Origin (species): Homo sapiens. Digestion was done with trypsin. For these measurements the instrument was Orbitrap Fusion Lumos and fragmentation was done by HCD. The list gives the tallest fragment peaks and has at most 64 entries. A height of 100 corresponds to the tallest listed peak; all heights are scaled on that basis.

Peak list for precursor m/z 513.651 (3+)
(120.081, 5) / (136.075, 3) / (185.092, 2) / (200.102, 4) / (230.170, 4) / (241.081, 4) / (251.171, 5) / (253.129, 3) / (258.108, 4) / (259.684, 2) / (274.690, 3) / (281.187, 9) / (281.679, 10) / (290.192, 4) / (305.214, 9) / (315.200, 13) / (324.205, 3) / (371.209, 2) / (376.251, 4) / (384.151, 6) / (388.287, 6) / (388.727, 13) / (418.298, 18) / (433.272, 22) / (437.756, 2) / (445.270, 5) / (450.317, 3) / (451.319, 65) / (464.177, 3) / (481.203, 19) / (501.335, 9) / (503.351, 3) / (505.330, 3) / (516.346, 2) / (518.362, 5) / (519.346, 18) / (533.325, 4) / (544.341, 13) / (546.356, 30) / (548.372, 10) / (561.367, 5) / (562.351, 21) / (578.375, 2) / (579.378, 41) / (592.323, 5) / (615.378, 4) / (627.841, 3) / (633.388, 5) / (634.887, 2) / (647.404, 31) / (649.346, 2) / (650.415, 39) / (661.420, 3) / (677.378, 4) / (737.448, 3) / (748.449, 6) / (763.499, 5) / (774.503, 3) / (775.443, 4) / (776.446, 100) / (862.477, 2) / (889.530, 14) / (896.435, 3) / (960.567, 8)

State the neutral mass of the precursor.
Mass (neutral) 1537.931 Da, computed as (m/z − 1.00728) × 3.

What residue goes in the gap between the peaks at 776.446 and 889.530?
The step is 113.084; leucine or isoleucine (L/I) has residue mass 113.084 and matches it.

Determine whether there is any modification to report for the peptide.
Yep: a TMTpro tag on the N-terminus and a TMTpro tag on K8.

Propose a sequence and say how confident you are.
[TMTpro]-LTQELAQK[TMTpro], very high, 99%

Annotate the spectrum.
451.319 y1, 579.378 y2, 290.192 y2++, 650.415 y3, 763.499 y4, 418.298 b1, 519.346 b2, 647.404 b3, 776.446 b4, 889.530 b5, 960.567 b6, 561.367 y2-H2O, 562.351 y2-NH3, 281.679 y2-NH3++, 633.388 y3-NH3, 501.335 b2-H2O, 748.449 a4, 200.102 int. AQ, 258.108 int. QE, 305.214 tag ion